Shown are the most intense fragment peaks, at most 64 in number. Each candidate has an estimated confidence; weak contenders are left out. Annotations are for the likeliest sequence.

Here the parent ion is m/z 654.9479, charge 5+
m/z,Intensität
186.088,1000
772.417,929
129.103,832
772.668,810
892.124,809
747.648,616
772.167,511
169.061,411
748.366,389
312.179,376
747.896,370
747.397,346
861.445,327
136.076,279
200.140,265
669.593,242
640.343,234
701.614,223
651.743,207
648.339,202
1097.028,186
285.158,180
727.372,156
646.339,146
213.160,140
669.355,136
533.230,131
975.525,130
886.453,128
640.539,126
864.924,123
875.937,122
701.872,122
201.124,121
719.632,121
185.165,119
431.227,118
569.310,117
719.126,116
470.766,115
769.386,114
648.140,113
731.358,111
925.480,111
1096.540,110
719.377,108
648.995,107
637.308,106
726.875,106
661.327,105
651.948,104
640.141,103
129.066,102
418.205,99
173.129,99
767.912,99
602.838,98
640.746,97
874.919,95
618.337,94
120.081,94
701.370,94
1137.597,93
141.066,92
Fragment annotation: 418.205 = y4; 533.230 = y5; 661.327 = y6; 748.366 = y7; 861.445 = y8; 431.227 = y8^2; 1137.597 = y10; 726.875 = y13^2; 864.924 = y15^2; 1096.540 = y19^2; 731.358 = y19^3; 892.124 = y24^3; 186.088 = b2; 285.158 = b3; 169.061 = b2-NH3; 120.081 = Imm-F; 136.076 = Imm-Y; 727.372 = y13^2+i
Assignment: GQVLAKPGSIKPHTQFESEVYILSKDEGGR 0.90
PTMs: none
Elemental formula: C145H232N40O46
Error: -0.4 ppm
Explained intensity: 32%
Backbone bonds with an ion: 12 of 29
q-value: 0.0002
Residues whose order the peaks leave open: G1-Q2, L4-K6, P7-K11, P12-Q15, F16-E17, S18-V20, Y21-I22, E27-R30

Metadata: Proteolytic enzyme: trypsin. The instrument was LTQ Orbitrap Elite, and the fragmentation method was HCD.